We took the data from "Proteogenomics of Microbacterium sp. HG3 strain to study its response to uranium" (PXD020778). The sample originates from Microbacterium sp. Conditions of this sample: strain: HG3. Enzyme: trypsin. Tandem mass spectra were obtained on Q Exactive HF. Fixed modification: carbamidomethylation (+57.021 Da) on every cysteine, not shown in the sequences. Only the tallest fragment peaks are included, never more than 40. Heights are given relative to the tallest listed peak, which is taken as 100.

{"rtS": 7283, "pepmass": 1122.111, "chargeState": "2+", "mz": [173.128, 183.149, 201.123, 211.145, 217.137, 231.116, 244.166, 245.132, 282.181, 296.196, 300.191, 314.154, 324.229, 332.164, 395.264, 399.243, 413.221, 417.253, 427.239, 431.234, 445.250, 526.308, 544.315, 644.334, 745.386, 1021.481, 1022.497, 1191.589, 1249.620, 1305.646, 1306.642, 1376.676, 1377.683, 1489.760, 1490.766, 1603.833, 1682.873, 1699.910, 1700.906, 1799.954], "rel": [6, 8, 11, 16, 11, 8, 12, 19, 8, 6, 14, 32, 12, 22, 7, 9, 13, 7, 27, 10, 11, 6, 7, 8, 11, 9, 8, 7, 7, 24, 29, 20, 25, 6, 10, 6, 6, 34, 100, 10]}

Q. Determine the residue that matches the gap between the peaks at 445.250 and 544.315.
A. The step is 99.065; valine (V) has residue mass 99.068 and matches it.

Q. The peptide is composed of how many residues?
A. 24 residues in total.

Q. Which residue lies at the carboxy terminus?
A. That is lysine (K).

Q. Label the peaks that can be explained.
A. 244.166 -> y2 +PK, 644.334 -> y8, 745.386 -> y9 +T, 1021.481 -> y11 +FE, 1191.589 -> y13 +GL, 1305.646 -> y15 +GG, 1376.676 -> y16 +A, 1489.760 -> y17 +L, 1699.910 -> y19 +PL, 245.132 -> b2 +ML, 332.164 -> b3 +S, 445.250 -> b4 +I, 544.315 -> b5 +V, 1682.873 -> y19-17, 314.154 -> b3-18, 427.239 -> b4-18, 526.308 -> b5-18, 217.137 -> a2, 417.253 -> a4, 173.128 -> internal LS-28, 183.149 -> internal PL-28, 201.123 -> internal LS, 211.145 -> internal PL, 282.181 -> internal SIV-18, 300.191 -> internal SIV, 324.229 -> internal PLL, 395.264 -> internal PLLA, 1306.642 -> y15+i, 1377.683 -> y16+i, 1490.766 -> y17+i

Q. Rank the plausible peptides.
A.
1. MLSIVPLLAGGGLFETGAGGSAPK (very high, 99%)

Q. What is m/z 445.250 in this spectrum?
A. The ion b4 accounts for m/z 445.250: the first 4 residues (MLSI), charge 1+.

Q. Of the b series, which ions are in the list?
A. b2, b3, b4 and b5.